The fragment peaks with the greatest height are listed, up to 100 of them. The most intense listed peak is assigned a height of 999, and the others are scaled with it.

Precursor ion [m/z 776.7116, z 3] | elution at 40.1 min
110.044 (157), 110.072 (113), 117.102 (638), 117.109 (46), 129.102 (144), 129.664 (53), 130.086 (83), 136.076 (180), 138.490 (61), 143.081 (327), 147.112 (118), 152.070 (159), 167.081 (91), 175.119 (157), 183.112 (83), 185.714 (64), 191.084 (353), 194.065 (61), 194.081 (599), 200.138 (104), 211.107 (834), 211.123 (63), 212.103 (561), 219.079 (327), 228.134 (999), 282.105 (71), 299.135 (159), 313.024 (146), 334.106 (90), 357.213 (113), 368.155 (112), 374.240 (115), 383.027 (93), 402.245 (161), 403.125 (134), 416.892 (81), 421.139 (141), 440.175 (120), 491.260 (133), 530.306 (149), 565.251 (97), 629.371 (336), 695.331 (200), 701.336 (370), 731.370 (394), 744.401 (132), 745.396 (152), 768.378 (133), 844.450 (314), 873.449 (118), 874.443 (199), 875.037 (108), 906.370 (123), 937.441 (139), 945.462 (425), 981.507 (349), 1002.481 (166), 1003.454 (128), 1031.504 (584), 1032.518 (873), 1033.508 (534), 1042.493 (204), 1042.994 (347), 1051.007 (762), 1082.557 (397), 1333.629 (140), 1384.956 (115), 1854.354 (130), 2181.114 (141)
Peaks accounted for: 110.072 (imm(H)); 129.102 (y1-H2O); 130.086 (y1-NH3); 136.076 (imm(Y)); 147.112 (y1); 200.138 (a2); 211.107 (b2-NH3); 228.134 (b2); 299.135 (internal PNS); 357.213 (y3-NH3); 374.240 (y3); 491.260 (y8^2+); 731.370 (y6); 768.378 (y13-NH3^2+); 844.450 (y7); 945.462 (y16^2+); 981.507 (y8); 1002.481 (y17^2+); 1042.493 (y18-NH3^2+); 1042.994 (y18-NH3^2+ M+1); 1051.007 (y18^2+); 1082.557 (y9)
Candidate: VQPNSSYQN[Deamidated]NITHLNNENLK
Confidence: 40%
Other possibilities: VQPNSSYQ[Deamidated]NNITHLNNENLK (prob. 25%); VQPNSSYQNN[Deamidated]ITHLNNENLK (prob. 25%)

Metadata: This one is from Homo sapiens. Digestion protease: trypsin. Fragmentation type: HCD.